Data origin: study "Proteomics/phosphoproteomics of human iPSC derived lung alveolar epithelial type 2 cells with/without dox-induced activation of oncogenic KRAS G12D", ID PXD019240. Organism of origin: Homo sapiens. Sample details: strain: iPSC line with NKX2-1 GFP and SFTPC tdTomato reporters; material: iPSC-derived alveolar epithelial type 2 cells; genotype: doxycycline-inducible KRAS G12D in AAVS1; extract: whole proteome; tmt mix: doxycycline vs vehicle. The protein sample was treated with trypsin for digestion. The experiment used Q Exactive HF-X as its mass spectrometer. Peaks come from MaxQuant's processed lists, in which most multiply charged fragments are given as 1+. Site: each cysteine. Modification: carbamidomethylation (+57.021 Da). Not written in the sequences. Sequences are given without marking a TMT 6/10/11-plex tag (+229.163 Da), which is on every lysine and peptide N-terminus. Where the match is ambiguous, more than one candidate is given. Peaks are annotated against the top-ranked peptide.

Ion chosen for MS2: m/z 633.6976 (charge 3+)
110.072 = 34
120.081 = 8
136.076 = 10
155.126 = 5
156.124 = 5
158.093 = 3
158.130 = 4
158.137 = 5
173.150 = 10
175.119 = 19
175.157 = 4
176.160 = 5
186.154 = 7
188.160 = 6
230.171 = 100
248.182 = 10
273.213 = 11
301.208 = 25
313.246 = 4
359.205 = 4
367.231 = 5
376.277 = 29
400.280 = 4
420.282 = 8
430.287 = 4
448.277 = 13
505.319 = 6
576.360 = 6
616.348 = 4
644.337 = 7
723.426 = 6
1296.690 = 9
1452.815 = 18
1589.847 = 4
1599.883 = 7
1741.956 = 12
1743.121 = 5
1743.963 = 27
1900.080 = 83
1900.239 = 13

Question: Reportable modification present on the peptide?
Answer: No modifications to list.

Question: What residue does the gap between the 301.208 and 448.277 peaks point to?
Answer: Between the peaks lies a gap of 147.069, matching phenylalanine (F), for which the residue mass is 147.068.

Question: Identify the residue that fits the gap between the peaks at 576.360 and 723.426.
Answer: The match is phenylalanine (F): gap 147.066, residue mass 147.068.

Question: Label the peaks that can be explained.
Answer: 376.277 [y1+ +K], 505.319 [y2+ +E], 576.360 [y3+ +A], 723.426 [y4+ +F], 301.208 [b1+ +A], 448.277 [b2+ +F], 273.213 [a1+], 420.282 [a2+], 120.081 [imm. F], 230.171 [whole tag]

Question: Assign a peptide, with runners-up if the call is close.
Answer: AFPNCKFAEK
Est. probability: 99%